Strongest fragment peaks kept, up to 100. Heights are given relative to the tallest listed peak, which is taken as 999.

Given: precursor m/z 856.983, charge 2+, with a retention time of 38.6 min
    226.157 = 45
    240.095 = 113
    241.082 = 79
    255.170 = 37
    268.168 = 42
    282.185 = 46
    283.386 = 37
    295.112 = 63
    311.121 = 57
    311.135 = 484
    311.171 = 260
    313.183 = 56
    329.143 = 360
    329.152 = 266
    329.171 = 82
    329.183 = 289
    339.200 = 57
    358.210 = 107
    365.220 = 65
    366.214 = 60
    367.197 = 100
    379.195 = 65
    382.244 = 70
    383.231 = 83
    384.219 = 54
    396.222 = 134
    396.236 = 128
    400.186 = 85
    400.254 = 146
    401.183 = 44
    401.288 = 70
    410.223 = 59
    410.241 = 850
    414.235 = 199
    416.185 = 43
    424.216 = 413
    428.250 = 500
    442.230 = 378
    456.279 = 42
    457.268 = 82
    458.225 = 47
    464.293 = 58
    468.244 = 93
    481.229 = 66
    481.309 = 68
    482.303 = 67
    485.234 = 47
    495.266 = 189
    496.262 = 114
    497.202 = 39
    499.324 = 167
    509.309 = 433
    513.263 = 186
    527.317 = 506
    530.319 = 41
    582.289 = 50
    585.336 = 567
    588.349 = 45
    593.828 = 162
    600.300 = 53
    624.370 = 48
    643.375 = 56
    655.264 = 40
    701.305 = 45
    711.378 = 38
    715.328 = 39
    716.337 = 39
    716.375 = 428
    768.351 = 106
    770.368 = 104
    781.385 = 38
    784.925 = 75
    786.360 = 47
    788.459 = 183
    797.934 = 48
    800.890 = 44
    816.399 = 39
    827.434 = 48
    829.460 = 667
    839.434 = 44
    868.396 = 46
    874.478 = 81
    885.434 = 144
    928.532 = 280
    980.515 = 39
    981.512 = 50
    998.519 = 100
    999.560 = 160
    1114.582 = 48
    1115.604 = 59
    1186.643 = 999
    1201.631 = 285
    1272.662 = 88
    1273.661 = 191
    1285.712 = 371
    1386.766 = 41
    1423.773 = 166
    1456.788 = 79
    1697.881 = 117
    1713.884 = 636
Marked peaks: y11 at 1186.643, b5-H2O at 410.241, b6 at 527.317, b5 at 428.250, b6-H2O at 509.309, y12 at 1285.712, b4 at 329.183, b4-H2O at 311.171, int(NSVL) at 414.235, y7 at 788.459, a6 at 499.324, y11++ at 593.828, a5 at 400.254, y3 at 401.288, b7 at 624.370
Ranking:
* GAVTVVPVDSSNSVLLR | high, 90%
Modifications: none
Elemental formula: C74H129N21O25
Calculated monoisotopic mass: 1711.9468 Da
Share of listed intensity explained: 34%
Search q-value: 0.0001
Species: Caulobacter vibrioides
Measured neutral mass: 1711.951 Da
Order not fixed by the main ion series: G1-T4, V8-S10, S11-V14, L15-R17
Probable second peptide in the scan: EQALASDAVLMGAVGGPK (2+), giving b3 at 329.143, y4 at 358.210, b4 at 442.230, b5 at 513.263, y7 at 585.336, b6 at 600.300, b7 at 715.328, y8 at 716.375, b8 at 786.360, y9 at 829.460, b9 at 885.434, y10 at 928.532, b10 at 998.519, y11 at 999.560, y13 at 1201.631, y14 at 1272.662, y16 at 1456.788

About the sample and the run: The biological material was derived from Caulobacter vibrioides NA1000. Recorded for this sample: strain: NA1000; material: whole cells. The sample was digested using trypsin. Spectrometer: timsTOF Pro.